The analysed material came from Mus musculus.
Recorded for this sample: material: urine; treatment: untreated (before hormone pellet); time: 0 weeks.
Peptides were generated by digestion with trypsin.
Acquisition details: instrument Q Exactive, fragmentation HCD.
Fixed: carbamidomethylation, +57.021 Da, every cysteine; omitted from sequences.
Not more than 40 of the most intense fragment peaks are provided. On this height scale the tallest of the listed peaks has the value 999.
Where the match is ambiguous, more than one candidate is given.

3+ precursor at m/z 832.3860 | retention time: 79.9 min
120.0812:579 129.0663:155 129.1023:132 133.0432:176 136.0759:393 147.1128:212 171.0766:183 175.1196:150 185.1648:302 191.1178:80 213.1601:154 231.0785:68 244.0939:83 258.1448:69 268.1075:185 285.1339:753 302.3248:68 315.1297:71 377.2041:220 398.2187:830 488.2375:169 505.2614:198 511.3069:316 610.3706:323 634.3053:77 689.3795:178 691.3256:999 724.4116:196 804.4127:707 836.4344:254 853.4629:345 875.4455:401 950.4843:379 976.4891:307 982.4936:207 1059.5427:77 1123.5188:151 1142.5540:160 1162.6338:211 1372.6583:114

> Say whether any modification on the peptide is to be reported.
Yes, it is modified: oxidation on M12.

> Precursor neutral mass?
2494.136 Da, calculated as (m/z − 1.00728) × 3.

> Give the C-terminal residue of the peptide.
That is lysine (K).

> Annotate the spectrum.
m/z 147.11: y1 +K
m/z 377.20: y3 +TE
m/z 505.26: y4 +Q
m/z 634.31: y5 +E
m/z 691.33: y6 +G
m/z 804.41: y7 +I
m/z 875.45: y8 +A
m/z 976.49: y9 +T
m/z 1123.52: y10 +M(+15.99)
m/z 285.13: b2 +FH
m/z 398.22: b3 +L
m/z 511.31: b4 +I
m/z 610.37: b5 +V
m/z 724.41: b6 +N
m/z 853.46: b7 +E
m/z 982.49: b8 +E
m/z 129.10: y1-H2O
m/z 258.14: y2-H2O
m/z 488.24: y4-NH3
m/z 836.43: b7-NH3
m/z 185.16: internal-IV-CO
m/z 213.16: internal-IV
m/z 244.09: internal-NE
m/z 315.13: internal-GEQ
m/z 120.08: imm. F
m/z 133.04: imm. C(cam)

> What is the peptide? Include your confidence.
FHLIVNEECTEM(+15.99)TAIGEQTEK
Certainty: 99%

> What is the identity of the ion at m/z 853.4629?
m/z 853.4629 corresponds to b7, i.e. the first 7 residues (FHLIVNE), charge 1+.

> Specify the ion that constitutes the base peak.
Ion: y6. m/z: 691.3256. Corresponds to the last 6 residues (GEQTEK), charge 1+.

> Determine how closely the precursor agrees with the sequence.
The theoretical m/z is 832.3858, which gives an error of +0.2 ppm.

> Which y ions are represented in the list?
y1, y3, y4, y5, y6, y7, y8, y9 and y10.